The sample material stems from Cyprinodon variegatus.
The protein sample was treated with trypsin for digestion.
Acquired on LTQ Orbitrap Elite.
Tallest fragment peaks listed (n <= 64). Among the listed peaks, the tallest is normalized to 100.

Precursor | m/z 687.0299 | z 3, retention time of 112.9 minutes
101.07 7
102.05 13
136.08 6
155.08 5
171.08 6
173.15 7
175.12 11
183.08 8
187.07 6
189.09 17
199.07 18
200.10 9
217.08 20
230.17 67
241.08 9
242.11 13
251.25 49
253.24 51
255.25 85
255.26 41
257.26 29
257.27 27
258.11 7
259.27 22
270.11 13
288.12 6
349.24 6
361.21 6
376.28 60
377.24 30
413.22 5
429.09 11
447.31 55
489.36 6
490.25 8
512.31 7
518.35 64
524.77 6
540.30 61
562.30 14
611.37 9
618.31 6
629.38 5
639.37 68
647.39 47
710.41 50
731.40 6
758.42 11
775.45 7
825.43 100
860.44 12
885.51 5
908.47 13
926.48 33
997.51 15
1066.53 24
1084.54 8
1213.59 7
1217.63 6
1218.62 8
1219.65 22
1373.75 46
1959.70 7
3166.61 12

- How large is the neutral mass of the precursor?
  Computed: 2058.068 Da. Method: (m/z − 1.00728) × 3.

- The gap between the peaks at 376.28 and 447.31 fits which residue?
  Difference 71.03, in line with alanine (A) (residue mass 71.04).

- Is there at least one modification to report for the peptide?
  Yes, modified as follows: a TMT 6/10/11-plex tag on the N-terminus and a TMT 6/10/11-plex tag on K15.

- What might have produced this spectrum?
  (tmt)-FYVADTASEAQEAAK(tmt) [0.99]

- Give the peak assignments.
  imm. Q 101.07
imm. E 102.05
imm. Y 136.08
int(AD) 187.07
int(DT-28) 189.09
int(DT-18) 199.07
int(AQ) 200.10
int(DT) 217.08
whole tag 230.17
int(QE) 258.11
int(ADT-18) 270.11
int(ADT) 288.12
a1 349.24
y1 376.28
b1 377.24
y2 447.31
a2 512.31
y3 518.35
b2 540.30
a3 611.37
y4-18 629.38
b3 639.37
y4 647.39
b4 710.41
y5-17 758.42
y5 775.45
b5 825.43
b6-18 908.47
b6 926.48
b7 997.51
b8-18 1066.53
b8 1084.54
b9 1213.59

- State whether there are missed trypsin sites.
  Missed sites: 0.

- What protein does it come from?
  Succinate--CoA ligase [GDP-forming] subunit beta, mitochondrial (SUCLG2, A0A3Q2C7K3), residues 59 to 73.